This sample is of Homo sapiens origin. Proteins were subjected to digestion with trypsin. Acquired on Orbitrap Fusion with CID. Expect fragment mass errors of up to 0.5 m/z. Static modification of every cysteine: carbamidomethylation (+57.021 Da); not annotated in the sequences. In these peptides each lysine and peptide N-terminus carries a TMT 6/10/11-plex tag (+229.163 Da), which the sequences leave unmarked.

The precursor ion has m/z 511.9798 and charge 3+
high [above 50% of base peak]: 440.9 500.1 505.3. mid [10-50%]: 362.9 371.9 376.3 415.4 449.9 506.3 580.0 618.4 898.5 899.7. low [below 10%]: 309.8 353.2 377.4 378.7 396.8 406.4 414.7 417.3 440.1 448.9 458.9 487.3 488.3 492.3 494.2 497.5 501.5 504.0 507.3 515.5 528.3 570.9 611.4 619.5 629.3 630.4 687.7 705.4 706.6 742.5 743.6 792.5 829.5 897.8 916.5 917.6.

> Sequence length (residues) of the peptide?
The peptide is 11 residues long.

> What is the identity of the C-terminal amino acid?
Lysine (K).

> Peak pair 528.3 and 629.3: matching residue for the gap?
With a residue mass of 101.0, threonine (T) matches the gap of 101.0.

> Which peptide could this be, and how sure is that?
AAGVTISSIEK
Confidence: 0.99

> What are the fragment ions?
y1 = 376.3 | y2 = 505.3 | y3 = 618.4 | y3^2+ = 309.8 | y4 = 705.4 | y4^2+ = 353.2 | y5 = 792.5 | y5^2+ = 396.8 | b4 = 528.3 | b5 = 629.3 | b6 = 742.5 | b6^2+ = 371.9 | b7 = 829.5 | b7^2+ = 415.4 | b8 = 916.5 | b8^2+ = 458.9 | b9^2+ = 515.5 | b10^2+ = 580.0 | y2-H2O = 487.3 | b5-H2O = 611.4 | b6-H2O^2+ = 362.9 | b8-H2O^2+ = 449.9 | y1 13C = 377.4 | y2-H2O 13C = 488.3 | y2 13C = 506.3 | y3 13C = 619.5 | b5 13C = 630.4 | y4 13C = 706.6 | b6 13C = 743.6 | b8 13C = 917.6